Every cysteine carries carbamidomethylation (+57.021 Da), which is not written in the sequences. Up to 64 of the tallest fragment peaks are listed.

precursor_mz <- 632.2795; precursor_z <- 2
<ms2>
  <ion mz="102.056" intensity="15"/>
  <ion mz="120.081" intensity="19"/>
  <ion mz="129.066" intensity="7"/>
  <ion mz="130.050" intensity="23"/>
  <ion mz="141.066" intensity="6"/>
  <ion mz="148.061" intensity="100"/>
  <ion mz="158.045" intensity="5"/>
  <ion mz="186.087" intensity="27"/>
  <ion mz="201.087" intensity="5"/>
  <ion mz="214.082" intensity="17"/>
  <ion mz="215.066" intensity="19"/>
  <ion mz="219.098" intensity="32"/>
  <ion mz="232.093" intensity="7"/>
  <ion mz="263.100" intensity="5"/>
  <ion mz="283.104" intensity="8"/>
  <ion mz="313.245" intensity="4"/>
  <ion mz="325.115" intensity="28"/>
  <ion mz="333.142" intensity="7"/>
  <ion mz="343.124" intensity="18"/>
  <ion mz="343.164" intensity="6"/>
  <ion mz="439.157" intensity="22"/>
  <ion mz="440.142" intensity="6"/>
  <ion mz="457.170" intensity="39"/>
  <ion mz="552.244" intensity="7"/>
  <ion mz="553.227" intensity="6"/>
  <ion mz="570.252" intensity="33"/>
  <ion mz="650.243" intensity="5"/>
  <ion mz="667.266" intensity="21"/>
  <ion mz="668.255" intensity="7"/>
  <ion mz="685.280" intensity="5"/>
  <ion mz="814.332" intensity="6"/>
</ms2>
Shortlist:
1. [Formyl]-EGQNLDFVGGAE 0.90
Chemical formula: C53H78N14O22 | Calculated monoisotopic mass: 1262.5415 Da | Mass error: +2.3 ppm | Intensity explained: 90% | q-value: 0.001 | Neutral mass: 1262.544 Da | Residues whose order the peaks leave open: F7-V8
Ions assigned: {"E immonium": 102.06, "F immonium": 120.08, "internal GA": 129.07, "a1": 130.05, "y1": 148.06, "b1": 158.05, "internal GQ": 186.09, "y2-H2O": 201.09, "b2": 215.07, "y2": 219.10, "b3-H2O": 325.12, "y4": 333.14, "b3": 343.12, "internal NLD": 343.16, "b4-H2O": 439.16, "b4-NH3": 440.14, "b4": 457.17, "b5-H2O": 552.24, "b5-NH3": 553.23, "b5": 570.25, "b6-H2O": 667.27, "b6-NH3": 668.26, "b6": 685.28, "b7-H2O": 814.33}

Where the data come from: The proteins were cleaved with trypsin. Acquired with HCD fragmentation.